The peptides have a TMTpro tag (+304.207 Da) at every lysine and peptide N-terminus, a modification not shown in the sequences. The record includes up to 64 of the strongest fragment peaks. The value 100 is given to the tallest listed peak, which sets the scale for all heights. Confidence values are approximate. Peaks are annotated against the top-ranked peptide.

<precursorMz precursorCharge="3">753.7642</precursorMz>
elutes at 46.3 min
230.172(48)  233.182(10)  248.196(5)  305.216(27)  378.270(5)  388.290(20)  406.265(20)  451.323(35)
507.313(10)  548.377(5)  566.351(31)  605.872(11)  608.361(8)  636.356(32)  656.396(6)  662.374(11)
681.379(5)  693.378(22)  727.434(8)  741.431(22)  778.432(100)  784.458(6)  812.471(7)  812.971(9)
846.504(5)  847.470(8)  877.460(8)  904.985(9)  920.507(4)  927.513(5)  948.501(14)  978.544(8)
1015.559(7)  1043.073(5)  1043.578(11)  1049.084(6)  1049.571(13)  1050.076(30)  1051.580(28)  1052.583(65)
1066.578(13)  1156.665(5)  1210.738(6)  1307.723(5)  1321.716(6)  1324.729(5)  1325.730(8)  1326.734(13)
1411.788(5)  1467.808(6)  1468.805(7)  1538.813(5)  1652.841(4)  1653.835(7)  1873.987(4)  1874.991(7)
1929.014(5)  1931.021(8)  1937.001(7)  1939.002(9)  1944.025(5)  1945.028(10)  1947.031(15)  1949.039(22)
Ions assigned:
451.32 y1
566.35 y2
681.38 y3
778.43 y4
1210.74 y5
605.87 y5^2
656.40 y6^2
812.47 y10^2
927.51 y12^2
406.27 b1
507.31 b2
636.36 b3
693.38 b4
877.46 b6
948.50 b7
741.43 b9^2
847.47 b11^2
904.99 b12^2
378.27 a1
608.36 a3
920.51 a7
305.22 whole tag
812.97 y10^2 isotope
Suggested sequence: TTEGPSATKPDDK
ID confidence: 0.99
Chemical formula: C79[13C]21H166N18[15N]6O33 | Calculated monoisotopic mass: 2258.2576 Da | Mass error: +5.8 ppm | Explained intensity: 46% | Bond coverage: 11 of 12 | Protein match: Microtubule-associated protein 6 (Map6, Q7TSJ2) | Location: 541-553 | Observed mass: 2258.271 Da

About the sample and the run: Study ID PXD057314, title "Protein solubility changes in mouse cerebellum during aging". Sampled organism(s): Mus musculus. The proteins had been digested by trypsin. Instrument = Orbitrap Exploris 480; fragmentation = HCD.